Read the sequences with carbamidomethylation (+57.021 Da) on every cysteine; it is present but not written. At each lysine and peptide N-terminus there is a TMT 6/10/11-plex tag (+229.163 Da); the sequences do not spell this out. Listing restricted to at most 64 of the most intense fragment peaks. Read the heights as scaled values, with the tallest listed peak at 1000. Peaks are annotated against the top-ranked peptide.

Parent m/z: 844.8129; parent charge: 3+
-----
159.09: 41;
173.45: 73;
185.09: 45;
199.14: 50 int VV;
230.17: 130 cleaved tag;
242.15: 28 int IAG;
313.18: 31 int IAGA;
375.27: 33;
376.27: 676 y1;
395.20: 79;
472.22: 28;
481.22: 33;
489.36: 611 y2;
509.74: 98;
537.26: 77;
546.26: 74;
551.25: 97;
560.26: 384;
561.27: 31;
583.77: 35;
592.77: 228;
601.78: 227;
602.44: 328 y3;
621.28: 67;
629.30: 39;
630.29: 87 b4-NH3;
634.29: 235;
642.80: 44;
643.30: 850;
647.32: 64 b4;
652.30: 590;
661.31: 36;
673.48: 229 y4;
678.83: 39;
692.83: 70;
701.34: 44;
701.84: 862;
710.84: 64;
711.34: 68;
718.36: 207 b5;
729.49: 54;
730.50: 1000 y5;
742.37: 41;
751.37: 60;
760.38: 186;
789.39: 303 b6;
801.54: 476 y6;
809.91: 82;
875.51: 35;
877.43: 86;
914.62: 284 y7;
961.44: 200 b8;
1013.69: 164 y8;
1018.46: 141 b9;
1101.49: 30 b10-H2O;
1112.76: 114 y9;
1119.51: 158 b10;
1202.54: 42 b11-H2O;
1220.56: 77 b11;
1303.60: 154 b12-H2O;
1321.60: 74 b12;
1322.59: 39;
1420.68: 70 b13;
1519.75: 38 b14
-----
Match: SQDSAAGDGTTTVVVIAGALLK
Estimated confidence: confident, 99%
Modified residues: only the fixed ones; Formula: C104[13C]8H192N26[15N]2O37; Calculated monoisotopic mass: 2531.4212 Da; Measured neutral mass: 2531.417 Da

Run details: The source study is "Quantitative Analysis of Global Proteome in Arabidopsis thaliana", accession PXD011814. The biological source of the sample is Arabidopsis thaliana. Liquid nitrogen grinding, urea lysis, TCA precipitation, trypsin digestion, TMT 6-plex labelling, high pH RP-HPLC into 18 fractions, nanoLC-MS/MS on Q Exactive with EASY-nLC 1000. Sample details: material: seedling. For digestion, trypsin was used. Spectra were acquired by HCD fragmentation; the instrument was Q Exactive.